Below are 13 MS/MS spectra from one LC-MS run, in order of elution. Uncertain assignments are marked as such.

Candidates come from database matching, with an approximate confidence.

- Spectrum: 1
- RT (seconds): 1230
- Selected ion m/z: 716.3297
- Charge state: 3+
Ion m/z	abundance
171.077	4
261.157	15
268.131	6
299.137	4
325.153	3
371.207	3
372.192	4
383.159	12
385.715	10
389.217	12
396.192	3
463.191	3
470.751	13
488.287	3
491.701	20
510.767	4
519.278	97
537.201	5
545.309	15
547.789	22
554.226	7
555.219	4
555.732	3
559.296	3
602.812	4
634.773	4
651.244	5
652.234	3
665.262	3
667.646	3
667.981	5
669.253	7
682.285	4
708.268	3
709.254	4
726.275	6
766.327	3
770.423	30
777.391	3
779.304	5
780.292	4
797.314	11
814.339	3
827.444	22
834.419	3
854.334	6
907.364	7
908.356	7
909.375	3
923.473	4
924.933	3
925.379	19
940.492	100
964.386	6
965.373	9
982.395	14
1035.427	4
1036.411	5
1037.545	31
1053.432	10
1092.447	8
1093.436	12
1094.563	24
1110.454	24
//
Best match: no confident match

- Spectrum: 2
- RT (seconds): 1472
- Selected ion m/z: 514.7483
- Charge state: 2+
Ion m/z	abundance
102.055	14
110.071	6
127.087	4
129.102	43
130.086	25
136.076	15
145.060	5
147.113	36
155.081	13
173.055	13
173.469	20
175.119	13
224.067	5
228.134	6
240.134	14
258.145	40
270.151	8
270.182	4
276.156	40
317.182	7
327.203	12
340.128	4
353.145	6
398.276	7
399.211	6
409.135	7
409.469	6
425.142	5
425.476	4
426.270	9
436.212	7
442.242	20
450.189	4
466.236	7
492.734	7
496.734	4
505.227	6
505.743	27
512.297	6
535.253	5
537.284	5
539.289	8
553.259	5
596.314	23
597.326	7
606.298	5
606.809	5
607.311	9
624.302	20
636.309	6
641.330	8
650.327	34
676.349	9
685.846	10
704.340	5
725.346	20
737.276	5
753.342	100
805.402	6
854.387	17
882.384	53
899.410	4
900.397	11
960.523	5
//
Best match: unassigned

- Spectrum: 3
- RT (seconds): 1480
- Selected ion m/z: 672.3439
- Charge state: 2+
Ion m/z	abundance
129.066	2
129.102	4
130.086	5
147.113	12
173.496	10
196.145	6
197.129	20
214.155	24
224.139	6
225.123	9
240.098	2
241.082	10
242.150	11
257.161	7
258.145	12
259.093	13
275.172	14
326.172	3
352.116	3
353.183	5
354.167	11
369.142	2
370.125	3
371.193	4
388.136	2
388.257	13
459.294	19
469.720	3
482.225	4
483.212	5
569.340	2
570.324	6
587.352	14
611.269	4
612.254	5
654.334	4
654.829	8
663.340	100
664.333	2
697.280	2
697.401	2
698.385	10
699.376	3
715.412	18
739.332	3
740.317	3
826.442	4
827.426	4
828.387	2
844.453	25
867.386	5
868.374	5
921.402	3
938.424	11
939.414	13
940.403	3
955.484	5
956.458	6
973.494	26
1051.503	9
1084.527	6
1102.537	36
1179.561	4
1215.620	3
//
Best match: QLEEEQQALQK - 99%
Backbone bonds with an ion: 10 of 10
Order not shown by the fragments: none
Annotated peaks: 663.340 = prec-H2O++, 1102.537 = y9, 973.494 = y8, 844.453 = y7, 214.155 = a2, 459.294 = y4, 715.412 = y6, 587.352 = y5, 275.172 = y2, 388.257 = y3, 259.093 = int(EE), 939.414 = b8-NH3, 147.113 = y1, 258.145 = y2-NH3, 242.150 = b2, 354.167 = b3-NH3, 938.424 = b8-H2O, 698.385 = y6-NH3, 241.082 = int(EE-H2O), 225.123 = b2-NH3, 1051.503 = b9-H2O, 257.161 = y2-H2O, 224.139 = b2-H2O, 570.324 = y5-NH3, 1084.527 = y9-H2O, 483.212 = b4-NH3, 867.386 = b7-H2O, 130.086 = y1-NH3, 353.183 = b3-H2O, 868.374 = b7-NH3, 612.254 = b5-NH3, 955.484 = y8-H2O, 827.426 = y7-NH3, 129.102 = y1-H2O, 482.225 = b4-H2O, 371.193 = b3, 826.442 = y7-H2O, 611.269 = b5-H2O, 1179.561 = b10-H2O, 739.332 = b6-H2O, 370.125 = int(EEE-H2O), 1215.620 = y10, 740.317 = b6-NH3, 388.136 = int(EEE)

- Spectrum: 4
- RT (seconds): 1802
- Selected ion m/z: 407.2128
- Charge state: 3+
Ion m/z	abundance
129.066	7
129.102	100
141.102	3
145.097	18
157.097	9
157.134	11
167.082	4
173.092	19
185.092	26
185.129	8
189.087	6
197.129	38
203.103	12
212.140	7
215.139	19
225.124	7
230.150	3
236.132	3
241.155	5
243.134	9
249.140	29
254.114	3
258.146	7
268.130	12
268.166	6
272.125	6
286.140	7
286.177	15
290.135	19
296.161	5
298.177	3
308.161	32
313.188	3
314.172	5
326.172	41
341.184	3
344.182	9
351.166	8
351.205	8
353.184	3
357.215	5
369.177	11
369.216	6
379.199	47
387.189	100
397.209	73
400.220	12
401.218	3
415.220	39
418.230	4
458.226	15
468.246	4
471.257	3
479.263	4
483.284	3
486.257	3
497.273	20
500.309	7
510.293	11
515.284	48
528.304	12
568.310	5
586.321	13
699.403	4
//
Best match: unknown

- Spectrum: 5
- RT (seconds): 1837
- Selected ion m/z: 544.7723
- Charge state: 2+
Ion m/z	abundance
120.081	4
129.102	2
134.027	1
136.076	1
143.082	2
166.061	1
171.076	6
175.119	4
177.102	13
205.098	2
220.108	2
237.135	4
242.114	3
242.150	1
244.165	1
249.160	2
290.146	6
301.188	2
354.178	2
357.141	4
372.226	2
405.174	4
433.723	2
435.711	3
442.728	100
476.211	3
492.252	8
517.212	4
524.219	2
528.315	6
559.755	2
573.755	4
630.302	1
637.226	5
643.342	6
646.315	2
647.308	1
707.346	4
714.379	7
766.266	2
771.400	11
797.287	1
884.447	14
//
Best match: not identified

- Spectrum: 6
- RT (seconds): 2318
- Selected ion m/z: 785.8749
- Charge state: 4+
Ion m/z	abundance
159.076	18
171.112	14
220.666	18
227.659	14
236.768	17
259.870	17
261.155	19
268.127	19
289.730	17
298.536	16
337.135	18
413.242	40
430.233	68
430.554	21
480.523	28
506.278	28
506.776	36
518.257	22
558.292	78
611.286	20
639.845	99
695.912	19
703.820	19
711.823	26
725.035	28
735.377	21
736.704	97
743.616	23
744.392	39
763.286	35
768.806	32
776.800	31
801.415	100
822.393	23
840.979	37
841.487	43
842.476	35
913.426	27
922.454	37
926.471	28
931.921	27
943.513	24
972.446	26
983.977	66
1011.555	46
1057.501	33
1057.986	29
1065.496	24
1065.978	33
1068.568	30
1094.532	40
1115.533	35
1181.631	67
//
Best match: unknown

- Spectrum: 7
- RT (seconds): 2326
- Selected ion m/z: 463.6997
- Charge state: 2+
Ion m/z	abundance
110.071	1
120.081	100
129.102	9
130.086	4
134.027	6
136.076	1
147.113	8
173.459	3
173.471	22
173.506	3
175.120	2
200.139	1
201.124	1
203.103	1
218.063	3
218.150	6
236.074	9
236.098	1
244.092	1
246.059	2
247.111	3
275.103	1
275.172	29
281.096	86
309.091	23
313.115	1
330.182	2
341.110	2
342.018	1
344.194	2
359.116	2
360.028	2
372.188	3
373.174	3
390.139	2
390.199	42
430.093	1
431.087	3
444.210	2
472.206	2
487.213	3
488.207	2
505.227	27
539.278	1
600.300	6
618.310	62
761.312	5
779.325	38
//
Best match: not identified

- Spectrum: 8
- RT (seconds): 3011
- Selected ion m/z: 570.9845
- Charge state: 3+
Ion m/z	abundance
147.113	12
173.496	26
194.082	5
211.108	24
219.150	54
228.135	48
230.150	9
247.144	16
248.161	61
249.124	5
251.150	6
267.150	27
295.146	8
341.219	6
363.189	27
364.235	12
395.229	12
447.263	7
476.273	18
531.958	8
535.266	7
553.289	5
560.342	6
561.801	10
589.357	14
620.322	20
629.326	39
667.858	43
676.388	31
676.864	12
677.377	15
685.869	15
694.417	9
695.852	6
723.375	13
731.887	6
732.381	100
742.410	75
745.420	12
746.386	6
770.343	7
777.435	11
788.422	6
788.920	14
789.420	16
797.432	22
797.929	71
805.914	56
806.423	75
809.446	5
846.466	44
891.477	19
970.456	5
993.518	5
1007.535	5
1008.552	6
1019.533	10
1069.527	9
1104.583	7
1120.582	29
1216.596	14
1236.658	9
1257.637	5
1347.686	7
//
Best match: unknown

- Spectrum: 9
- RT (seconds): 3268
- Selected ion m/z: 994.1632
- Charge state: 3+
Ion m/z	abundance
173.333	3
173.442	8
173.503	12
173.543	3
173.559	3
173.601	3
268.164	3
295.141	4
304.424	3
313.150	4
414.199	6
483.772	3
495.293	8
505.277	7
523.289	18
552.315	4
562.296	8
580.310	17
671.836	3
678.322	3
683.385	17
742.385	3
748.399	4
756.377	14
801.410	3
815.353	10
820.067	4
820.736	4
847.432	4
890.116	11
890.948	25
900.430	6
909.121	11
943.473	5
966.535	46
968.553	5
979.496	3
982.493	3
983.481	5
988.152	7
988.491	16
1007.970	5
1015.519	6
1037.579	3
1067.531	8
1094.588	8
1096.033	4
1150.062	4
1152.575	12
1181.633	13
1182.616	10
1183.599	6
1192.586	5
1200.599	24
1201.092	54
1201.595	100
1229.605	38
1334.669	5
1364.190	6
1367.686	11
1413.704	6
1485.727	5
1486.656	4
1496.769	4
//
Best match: no reliable match

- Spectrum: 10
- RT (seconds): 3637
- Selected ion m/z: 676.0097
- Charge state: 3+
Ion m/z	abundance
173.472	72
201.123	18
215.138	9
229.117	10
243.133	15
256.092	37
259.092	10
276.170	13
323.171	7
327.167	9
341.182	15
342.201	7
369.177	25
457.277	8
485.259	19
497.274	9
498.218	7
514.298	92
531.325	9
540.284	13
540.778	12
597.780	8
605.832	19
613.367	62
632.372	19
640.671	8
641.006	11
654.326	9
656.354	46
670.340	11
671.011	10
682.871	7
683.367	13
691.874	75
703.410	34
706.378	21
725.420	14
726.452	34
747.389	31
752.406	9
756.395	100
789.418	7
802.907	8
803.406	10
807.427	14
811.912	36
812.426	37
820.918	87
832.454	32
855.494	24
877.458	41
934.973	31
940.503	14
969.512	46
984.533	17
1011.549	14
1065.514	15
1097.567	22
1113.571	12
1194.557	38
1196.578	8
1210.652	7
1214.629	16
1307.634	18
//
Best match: unknown

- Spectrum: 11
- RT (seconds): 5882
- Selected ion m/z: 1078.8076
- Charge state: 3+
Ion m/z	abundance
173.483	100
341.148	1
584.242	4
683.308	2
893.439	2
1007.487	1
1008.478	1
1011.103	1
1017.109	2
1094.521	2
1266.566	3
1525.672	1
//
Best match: VSPNELC(cm)AGHLAGGIDSC(cm)QGDSGGPLVC(cm)FEK - 60%; alternatively another sequence or form - 40%
Annotated peaks: 584.242 = y4, 1266.566 = y12, 1094.521 = y10, 893.439 = y7, 683.308 = y5, 1007.487 = y9

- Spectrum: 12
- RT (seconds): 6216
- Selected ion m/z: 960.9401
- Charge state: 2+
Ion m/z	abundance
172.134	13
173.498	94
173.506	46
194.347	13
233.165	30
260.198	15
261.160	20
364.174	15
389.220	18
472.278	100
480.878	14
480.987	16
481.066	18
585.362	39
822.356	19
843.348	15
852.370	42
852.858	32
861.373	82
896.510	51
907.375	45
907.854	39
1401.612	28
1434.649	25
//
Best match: FLQMC(cm)NDDPDVLPDLK - 90%
Backbone bonds with an ion: 7 of 15
Order not shown by the fragments: F1-L2, C5-D8, P9-V11, P13-D14, L15-K16
Annotated peaks: 472.278 = y4, 896.510 = y8, 585.362 = y5, 233.165 = a2, 1401.612 = y12, 261.160 = b2, 822.356 = y14-NH3++, 389.220 = b3, 260.198 = y2

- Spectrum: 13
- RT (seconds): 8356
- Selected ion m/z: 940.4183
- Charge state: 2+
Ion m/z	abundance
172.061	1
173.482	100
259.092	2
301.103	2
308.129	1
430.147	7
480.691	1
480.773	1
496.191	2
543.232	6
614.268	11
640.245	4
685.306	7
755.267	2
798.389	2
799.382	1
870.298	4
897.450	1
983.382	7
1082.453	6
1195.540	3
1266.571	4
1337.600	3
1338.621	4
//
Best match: not identified

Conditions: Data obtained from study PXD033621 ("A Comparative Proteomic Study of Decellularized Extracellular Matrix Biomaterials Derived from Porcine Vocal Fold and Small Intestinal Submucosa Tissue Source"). Sample species: Sus scrofa. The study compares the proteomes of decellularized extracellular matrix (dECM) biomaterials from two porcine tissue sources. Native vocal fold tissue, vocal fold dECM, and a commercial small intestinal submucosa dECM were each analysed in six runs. Conditions of this sample: material: vocal fold; treatment: native (not decellularized). Protease: trypsin. Instrument used: Orbitrap Fusion.